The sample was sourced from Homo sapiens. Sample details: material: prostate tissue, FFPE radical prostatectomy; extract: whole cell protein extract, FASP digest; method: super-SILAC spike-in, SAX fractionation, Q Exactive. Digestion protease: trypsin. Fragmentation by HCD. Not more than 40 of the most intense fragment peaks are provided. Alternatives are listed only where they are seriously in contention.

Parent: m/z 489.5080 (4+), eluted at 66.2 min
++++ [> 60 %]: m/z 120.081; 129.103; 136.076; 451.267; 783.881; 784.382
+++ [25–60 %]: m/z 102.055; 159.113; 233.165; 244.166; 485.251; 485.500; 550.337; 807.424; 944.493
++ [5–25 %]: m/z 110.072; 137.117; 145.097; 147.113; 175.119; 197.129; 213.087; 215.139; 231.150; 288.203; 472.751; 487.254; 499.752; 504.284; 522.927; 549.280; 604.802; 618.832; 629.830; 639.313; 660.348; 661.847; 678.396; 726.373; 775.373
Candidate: KFLN(deam)ESYKHEQVYIR (99%)
Molecular formula: C90H135N23O26; Monoisotopic mass: 1953.9949 Da; Matched intensity: 60%; Organism: Homo sapiens; Measured neutral mass: 1954.003 Da
Identified fragments:
175.119	y1
288.203	y2
451.267	y3
550.337	y4
678.396	y5
944.493	y7
472.751	y7++
661.847	y10++
726.373	y11++
783.881	y12++
522.927	y12+++
504.284	b4
639.313	b10++
775.373	y12-NH3++
487.254	b4-NH3
485.251	parent-NH3++++
102.055	immonium E
110.072	immonium H
120.081	immonium F
136.076	immonium Y
485.500	parent-NH3++++ isotope
784.382	y12++ isotope